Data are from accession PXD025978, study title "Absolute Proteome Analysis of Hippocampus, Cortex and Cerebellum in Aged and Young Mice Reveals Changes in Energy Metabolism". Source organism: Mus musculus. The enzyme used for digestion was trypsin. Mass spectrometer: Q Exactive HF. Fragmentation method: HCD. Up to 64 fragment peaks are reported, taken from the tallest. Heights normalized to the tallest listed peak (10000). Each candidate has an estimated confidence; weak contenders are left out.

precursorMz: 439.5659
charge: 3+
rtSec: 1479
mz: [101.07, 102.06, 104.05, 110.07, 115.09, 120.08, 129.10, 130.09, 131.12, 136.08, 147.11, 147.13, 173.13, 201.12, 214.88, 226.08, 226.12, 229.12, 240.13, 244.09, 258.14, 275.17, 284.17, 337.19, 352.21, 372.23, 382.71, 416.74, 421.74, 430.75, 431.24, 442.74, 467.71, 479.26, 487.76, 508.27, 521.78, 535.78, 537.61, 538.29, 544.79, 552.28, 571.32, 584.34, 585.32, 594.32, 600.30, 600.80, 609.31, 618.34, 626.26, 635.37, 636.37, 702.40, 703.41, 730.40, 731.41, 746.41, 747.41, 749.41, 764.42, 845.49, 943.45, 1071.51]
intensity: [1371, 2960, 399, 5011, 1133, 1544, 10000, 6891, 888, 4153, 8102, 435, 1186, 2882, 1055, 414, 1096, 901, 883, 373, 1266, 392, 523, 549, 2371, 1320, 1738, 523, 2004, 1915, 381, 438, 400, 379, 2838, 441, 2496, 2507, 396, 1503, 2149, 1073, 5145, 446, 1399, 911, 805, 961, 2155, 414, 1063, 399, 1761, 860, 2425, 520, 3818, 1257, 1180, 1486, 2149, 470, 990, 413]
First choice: VENEVDRSIQK 99%
Modifications: none; Formula: C54H93N17O21; Monoisotopic mass: 1315.6732 Da; Error: +2.0 ppm; Intensity explained: 44%; Cleavages seen: 7 of 10; Organism: Mus musculus; Precursor neutral mass: 1315.676 Da; Order taken from the database: D6-I9
Fragment assignments: imm. Q (101.07), imm. E (102.06), y1-H2O (129.10), y1-NH3 (130.09), y1 (147.11), a2 (201.12), b2 (229.12), y2-NH3 (258.14), y2 (275.17), y8-NH3^2 (479.26), y8^2 (487.76), y9-H2O^2 (535.78), y9^2 (544.79), y10-H2O^2 (600.30), y10-NH3^2 (600.80), y10^2 (609.31), y6 (746.41), y7 (845.49)